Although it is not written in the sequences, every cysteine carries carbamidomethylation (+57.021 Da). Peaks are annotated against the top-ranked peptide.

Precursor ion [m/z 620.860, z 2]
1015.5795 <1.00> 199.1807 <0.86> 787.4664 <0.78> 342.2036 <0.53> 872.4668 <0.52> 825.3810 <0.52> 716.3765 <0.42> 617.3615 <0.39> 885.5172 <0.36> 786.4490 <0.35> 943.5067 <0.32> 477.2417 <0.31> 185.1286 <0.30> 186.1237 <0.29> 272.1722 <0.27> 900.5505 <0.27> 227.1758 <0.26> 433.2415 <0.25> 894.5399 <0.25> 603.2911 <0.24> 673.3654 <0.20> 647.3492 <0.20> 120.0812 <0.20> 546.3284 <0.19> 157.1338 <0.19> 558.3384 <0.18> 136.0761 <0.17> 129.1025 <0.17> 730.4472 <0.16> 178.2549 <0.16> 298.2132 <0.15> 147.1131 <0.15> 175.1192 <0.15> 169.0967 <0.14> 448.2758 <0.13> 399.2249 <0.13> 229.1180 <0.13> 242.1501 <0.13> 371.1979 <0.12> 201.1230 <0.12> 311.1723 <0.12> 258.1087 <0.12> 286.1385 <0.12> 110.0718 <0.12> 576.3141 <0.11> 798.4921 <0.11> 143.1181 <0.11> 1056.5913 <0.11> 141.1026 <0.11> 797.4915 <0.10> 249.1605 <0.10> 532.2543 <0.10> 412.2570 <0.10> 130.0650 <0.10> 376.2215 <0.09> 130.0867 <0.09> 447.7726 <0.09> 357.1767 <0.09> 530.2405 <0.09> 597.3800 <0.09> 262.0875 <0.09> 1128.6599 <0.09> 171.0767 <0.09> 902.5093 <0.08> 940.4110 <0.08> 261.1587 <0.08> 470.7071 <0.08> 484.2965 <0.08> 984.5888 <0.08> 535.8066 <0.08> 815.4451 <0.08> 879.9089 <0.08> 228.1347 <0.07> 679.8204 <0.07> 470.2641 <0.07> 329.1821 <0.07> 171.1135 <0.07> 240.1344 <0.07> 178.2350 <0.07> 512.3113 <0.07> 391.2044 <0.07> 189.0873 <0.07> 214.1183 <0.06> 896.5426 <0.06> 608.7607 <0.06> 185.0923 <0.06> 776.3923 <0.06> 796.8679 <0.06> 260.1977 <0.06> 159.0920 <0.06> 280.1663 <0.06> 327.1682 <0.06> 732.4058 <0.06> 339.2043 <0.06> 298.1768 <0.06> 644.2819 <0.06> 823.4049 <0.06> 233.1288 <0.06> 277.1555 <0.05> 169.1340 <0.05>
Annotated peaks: 872.4668 y8; 716.3765 y6; 943.5067 y9; 185.1286 b2; 272.1722 y2; 603.2911 y5; 157.1338 a2; 298.2132 b3; 175.1192 y1; 399.2249 y7-H2O++; 1056.5913 y10; 532.2543 y4; 815.4451 y7
What it could be: {"LALAGVLAMEPR": 0.99}
PTMs: none
Molecular formula: C55H97N15O15S
Backbone bonds with an ion: 9 of 11
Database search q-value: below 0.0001
Precursor neutral mass: 1239.705 Da
Probable second peptide in the scan: LIDLGIALGSAAK, 2+, precursor 621.38. Ions: 147.1131 y1; 227.1758 b2; 342.2036 b3; 376.2215 y4; 433.2415 y5; 512.3113 b5; 546.3284 y6; 617.3615 y7; 730.4472 y8; 787.4664 y9; 900.5505 y10; 1015.5795 y11; 1128.6599 y12

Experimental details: Species sampled: Moorella thermoacetica ATCC 39073. Proteins were proteolysed with trypsin. These are HCD spectra acquired on Orbitrap Fusion Lumos.